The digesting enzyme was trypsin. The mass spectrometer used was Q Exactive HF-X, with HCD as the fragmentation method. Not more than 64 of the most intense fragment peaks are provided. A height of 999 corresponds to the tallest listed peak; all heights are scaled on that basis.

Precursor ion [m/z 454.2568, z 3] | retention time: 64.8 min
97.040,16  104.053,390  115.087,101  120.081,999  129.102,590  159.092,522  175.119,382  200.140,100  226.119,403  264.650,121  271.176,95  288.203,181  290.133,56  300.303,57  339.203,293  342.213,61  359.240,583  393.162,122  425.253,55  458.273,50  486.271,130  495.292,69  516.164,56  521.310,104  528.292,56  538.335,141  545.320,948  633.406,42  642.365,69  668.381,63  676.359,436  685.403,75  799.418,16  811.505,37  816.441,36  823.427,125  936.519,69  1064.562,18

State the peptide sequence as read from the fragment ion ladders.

Precursor neutral mass is 1359.749 Da (m/z 454.2568, charge state 3+).

y ladder, starting at 19.018 for water plus a proton, read from the C-terminus:
y1 175.119: +156.101 = R
y2 288.203: +113.084 = L/I
y3 359.240: +71.037 = A
y4 545.320: +186.080 = W
y5 676.359: +131.039 = M
y6 823.427: +147.068 = F
y7 936.519: +113.092 = L/I
y8 1064.562: +128.043 = Q
Going from the last y ion to the whole peptide (MH+): 296.19 = a stretch of undetermined residues

In the b series, reading runs from the N-terminus and begins at a proton (1.007):
b2 200.140: +199.133 = tentatively A + K, order unknown
b4 425.253: +225.113 = tentatively P + Q, order unknown
b5 538.335: +113.082 = L/I
b6 685.403: +147.068 = F
b7 816.441: +131.038 = M

The complement of y 1064.562 lies 97.06 from b 200.140: P

So far the sequence reads (199.133 Da)PQLFMWALR, with masses in place of the unread parts. L = Leu or Ile.

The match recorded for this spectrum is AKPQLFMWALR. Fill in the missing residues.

AK weighs 199.132, for the gap of 199.133.
Whole peptide: calculated 1359.749 Da, measured 1359.749.

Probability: 0.95
Labelled peaks: imm(M) at 104.053, imm(F) at 120.081, imm(W) at 159.092, y1 at 175.119, b2 at 200.140, internal PQ at 226.119, y4-NH3++ at 264.650, y2-NH3 at 271.176, y2 at 288.203, internal PQL at 339.203, y3-NH3 at 342.213, y3 at 359.240, b4 at 425.253, internal PQLF at 486.271, b5-NH3 at 521.310, y4-NH3 at 528.292, b5 at 538.335, y4 at 545.320, b6-NH3 at 668.381, y5 at 676.359, b6 at 685.403, b7-NH3 at 799.418, b7 at 816.441, y6 at 823.427, y7 at 936.519, y8 at 1064.562